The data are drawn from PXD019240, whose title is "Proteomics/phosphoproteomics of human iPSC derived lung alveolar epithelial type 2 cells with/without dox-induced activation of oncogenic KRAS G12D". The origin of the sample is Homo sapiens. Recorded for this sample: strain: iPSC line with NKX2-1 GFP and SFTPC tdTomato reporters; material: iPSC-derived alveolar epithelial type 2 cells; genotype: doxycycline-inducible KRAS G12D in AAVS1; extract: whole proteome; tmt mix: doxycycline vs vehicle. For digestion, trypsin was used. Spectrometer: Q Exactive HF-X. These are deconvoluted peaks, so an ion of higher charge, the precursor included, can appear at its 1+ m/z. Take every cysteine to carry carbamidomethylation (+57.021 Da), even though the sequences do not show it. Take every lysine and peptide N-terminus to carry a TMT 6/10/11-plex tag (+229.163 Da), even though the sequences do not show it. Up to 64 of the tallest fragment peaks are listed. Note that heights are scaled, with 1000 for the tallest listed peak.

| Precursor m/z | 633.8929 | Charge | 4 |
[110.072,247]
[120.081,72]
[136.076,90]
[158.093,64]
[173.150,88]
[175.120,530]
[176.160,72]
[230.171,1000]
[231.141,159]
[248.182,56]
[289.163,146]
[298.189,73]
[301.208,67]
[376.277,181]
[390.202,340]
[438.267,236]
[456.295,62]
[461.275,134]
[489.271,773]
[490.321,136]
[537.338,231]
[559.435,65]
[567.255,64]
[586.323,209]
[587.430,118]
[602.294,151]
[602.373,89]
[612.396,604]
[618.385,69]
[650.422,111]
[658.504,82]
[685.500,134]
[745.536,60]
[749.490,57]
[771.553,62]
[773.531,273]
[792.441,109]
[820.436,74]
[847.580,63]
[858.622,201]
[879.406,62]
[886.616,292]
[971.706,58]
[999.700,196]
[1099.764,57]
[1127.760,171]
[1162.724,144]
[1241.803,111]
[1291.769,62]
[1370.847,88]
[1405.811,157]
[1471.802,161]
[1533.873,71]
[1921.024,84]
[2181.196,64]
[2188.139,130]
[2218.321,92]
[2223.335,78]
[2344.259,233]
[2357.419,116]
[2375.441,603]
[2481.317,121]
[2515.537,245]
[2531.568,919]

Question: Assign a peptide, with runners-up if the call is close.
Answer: {"KVSLLQNESVEKNK": 0.99}

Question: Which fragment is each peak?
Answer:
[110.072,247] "unassigned"
[120.081,72] "unassigned"
[136.076,90] "unassigned"
[158.093,64] "unassigned"
[173.150,88] "unassigned"
[175.120,530] "unassigned"
[176.160,72] "unassigned"
[230.171,1000] "cleaved tag"
[231.141,159] "unassigned"
[248.182,56] "unassigned"
[289.163,146] "unassigned"
[298.189,73] "unassigned"
[301.208,67] "unassigned"
[376.277,181] "y1"
[390.202,340] "unassigned"
[438.267,236] "unassigned"
[456.295,62] "unassigned"
[461.275,134] "unassigned"
[489.271,773] "unassigned"
[490.321,136] "y2"
[537.338,231] "unassigned"
[559.435,65] "a1"
[567.255,64] "unassigned"
[586.323,209] "unassigned"
[587.430,118] "b1"
[602.294,151] "unassigned"
[602.373,89] "unassigned"
[612.396,604] "b7-H2O++"
[618.385,69] "unassigned"
[650.422,111] "unassigned"
[658.504,82] "a2"
[685.500,134] "unassigned"
[745.536,60] "a3"
[749.490,57] "unassigned"
[771.553,62] "unassigned"
[773.531,273] "b3"
[792.441,109] "unassigned"
[820.436,74] "unassigned"
[847.580,63] "y3"
[858.622,201] "a4"
[879.406,62] "unassigned"
[886.616,292] "b4"
[971.706,58] "a5"
[999.700,196] "b5"
[1099.764,57] "a6"
[1127.760,171] "b6"
[1162.724,144] "y6"
[1241.803,111] "b7"
[1291.769,62] "y7"
[1370.847,88] "b8"
[1405.811,157] "y8"
[1471.802,161] "unassigned"
[1533.873,71] "y9"
[1921.024,84] "unassigned"
[2181.196,64] "unassigned"
[2188.139,130] "unassigned"
[2218.321,92] "unassigned"
[2223.335,78] "unassigned"
[2344.259,233] "unassigned"
[2357.419,116] "unassigned"
[2375.441,603] "unassigned"
[2481.317,121] "unassigned"
[2515.537,245] "unassigned"
[2531.568,919] "unassigned"

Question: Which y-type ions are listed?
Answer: y1, y2, y3, y6, y7, y8 and y9.

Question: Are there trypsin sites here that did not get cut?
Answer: 2 altogether: after K1 and K12.

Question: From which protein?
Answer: TNF receptor-associated factor 3 (TRAF3, Q13114), residues 273 to 286.

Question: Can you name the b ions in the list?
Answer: b1, b3, b4, b5, b6, b7 and b8.